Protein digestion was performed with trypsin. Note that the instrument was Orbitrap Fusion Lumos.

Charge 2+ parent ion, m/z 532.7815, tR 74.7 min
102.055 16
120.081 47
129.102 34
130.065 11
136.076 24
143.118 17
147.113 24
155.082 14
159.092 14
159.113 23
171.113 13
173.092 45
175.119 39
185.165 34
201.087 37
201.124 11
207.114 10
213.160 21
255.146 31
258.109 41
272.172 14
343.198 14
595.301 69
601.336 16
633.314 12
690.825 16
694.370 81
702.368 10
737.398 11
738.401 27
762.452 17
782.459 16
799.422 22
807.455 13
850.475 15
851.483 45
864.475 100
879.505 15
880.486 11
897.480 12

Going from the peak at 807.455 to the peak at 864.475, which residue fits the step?
Gap 57.020: glycine (G), residue mass 57.021.

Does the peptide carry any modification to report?
The answer is no.

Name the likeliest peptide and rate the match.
{"AEGVLSFWR": 0.90, "AEGLVSFWR": 0.05}

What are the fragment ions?
imm(E) 102.06, imm(F) 120.08, imm(W) 159.09, a2 173.09, y1 175.12, b2 201.09, b3 258.11, y4 595.30, y6 807.46, y7 864.48

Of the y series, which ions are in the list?
y1, y4, y6 and y7.